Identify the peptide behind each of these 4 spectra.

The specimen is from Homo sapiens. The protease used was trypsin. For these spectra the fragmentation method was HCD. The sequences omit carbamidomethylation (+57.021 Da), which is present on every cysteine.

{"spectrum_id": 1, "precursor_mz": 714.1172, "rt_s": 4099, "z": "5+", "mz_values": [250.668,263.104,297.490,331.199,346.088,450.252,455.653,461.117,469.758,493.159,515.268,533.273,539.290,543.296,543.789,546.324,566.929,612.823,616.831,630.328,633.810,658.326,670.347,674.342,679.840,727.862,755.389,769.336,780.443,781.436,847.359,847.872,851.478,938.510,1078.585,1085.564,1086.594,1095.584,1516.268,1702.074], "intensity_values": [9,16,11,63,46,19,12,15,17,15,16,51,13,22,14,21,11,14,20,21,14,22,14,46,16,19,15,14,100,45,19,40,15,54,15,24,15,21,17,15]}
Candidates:
1) KSPYGPPPTGLFDDDDGDDDDDFFSAPHSKPSK (prob. 0.90)
Annotated peaks: 263.104 int. FD, 331.199 y(3)+, 346.088 int. DDD, 461.117 int. DDDD, 469.758 y(9)++, 493.159 int. FDDD, 515.268 b(5)-H2O+, 533.273 b(5)+, 539.290 b(11)-H2O++, 543.296 y(10)++, 546.324 y(5)+, 612.823 b(12)-H2O++, 616.831 y(11)++, 630.328 b(6)+, 670.347 b(13)-H2O++, 674.342 y(12)++, 727.862 b(14)-H2O++, 780.443 y(7)+, 851.478 y(8)+, 938.510 y(9)+, 1085.564 y(10)+, 1095.584 b(11)+

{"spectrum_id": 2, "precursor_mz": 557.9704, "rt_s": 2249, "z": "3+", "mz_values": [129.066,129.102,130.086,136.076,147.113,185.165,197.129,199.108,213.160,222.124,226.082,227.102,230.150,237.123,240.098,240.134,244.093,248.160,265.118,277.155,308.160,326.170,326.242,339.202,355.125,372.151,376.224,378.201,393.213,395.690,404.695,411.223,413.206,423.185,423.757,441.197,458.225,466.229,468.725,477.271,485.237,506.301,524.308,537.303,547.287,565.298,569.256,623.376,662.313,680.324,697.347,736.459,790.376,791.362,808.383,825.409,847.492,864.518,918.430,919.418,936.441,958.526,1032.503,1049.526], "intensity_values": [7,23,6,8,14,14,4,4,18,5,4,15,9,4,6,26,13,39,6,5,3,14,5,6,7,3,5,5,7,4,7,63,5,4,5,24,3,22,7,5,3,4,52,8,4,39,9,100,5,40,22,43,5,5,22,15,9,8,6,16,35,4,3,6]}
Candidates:
1) (pyro)-QKPEVDQQIVIYTK (prob. 0.99)
Annotated peaks: 129.102 y(1)-H2O+, 130.086 y(1)-NH3+, 136.076 imm Y, 147.113 y(1)+, 185.165 int. IV-CO, 199.108 int. PE-CO, 213.160 int. IV, 222.124 b(2)-H2O+, 227.102 int. PE, 230.150 y(2)-H2O+, 237.123 int. YT-CO, 240.134 b(2)+, 244.093 int. DQ, 248.160 y(2)+, 265.118 int. YT, 277.155 int. IY, 308.160 int. PEV-H2O, 326.170 int. PEV, 326.242 int. IVI, 372.151 int. DQQ, 376.224 int. VIY, 378.201 int. IYT, 393.213 y(3)-H2O+, 395.690 b(7)-H2O++, 404.695 b(7)++, 411.223 y(3)+, 423.757 y(7)-H2O++, 441.197 int. PEVD, 466.229 b(4)+, 468.725 b(8)++, 477.271 int. VIYT, 485.237 int. DQQI, 506.301 y(4)-H2O+, 524.308 y(4)+, 537.303 a(5)+, 547.287 b(5)-H2O+, 565.298 b(5)+, 569.256 int. PEVDQ, 623.376 y(5)+, 662.313 b(6)-H2O+, 680.324 b(6)+, 736.459 y(6)+, 790.376 b(7)-H2O+, 791.362 b(7)-NH3+, 808.383 b(7)+, 847.492 y(7)-NH3+, 864.518 y(7)+, 918.430 b(8)-H2O+, 919.418 b(8)-NH3+, 936.441 b(8)+, 1032.503 b(9)-NH3+, 1049.526 b(9)+

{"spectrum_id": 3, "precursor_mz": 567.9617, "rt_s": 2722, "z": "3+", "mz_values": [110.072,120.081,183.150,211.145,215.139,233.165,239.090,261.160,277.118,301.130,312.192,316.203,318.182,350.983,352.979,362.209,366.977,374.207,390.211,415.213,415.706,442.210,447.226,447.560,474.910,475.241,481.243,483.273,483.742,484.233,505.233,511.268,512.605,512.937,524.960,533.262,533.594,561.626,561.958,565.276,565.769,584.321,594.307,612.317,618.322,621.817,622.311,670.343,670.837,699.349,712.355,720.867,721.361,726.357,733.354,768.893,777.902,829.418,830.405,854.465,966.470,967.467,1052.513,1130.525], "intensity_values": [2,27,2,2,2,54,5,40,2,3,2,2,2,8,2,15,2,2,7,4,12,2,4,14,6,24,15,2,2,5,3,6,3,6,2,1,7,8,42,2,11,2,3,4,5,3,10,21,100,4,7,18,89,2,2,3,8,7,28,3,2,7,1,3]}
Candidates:
1) FLTPIYHPN(deam)IDSAGR (prob. 0.99)
Annotated peaks: 110.072 imm H, 120.081 imm F, 183.150 int. PI-CO, 211.145 int. PI, 215.139 int. LT, 233.165 a(2)+, 261.160 b(2)+, 301.130 int. YH, 312.192 int. LTP, 362.209 b(3)+, 374.207 int. PIY, 390.211 y(4)+, 415.706 y(8)++, 447.560 y(12)+++, 481.243 y(13)+++, 484.233 y(9)++, 505.233 y(5)+, 511.268 int. PIYH, 561.958 precursor-H2O+++, 565.769 y(10)++, 618.322 y(6)+, 622.311 y(11)++, 670.837 y(12)++, 712.355 y(13)-H2O++, 721.361 y(13)++, 733.354 y(7)+, 768.893 y(14)-H2O++, 777.902 y(14)++, 830.405 y(8)+, 854.465 b(7)-H2O+, 967.467 y(9)+, 1130.525 y(10)+

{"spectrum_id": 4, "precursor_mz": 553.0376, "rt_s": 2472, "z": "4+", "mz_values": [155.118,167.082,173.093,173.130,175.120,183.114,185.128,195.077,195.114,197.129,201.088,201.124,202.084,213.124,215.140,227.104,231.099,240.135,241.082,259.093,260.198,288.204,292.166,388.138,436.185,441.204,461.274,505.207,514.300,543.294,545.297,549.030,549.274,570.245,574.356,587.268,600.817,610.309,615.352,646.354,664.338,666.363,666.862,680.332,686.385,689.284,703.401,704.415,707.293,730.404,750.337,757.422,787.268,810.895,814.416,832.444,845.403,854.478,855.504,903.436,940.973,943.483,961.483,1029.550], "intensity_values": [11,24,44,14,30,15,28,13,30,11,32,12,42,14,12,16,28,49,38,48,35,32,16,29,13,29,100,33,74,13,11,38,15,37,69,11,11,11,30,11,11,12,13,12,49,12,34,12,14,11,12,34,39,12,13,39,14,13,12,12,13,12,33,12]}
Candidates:
1) KAEEEYKLEKEEEISNLK (prob. 0.99)
Annotated peaks: 183.114 b(2)-NH3+, 260.198 y(2)+, 388.138 int. EEE, 441.204 b(4)-NH3+, 461.274 y(4)+, 545.297 y(9)++, 570.245 b(5)-NH3+, 574.356 y(5)+, 587.268 b(5)+, 600.817 y(10)-H2O++, 666.363 y(11)++, 666.862 y(11)++ isotope, 680.332 b(11)-H2O++, 686.385 y(6)-NH3+, 703.401 y(6)+, 730.404 y(12)++, 750.337 b(6)+, 832.444 y(7)+, 940.973 y(15)++, 943.483 y(8)-H2O+, 961.483 y(8)+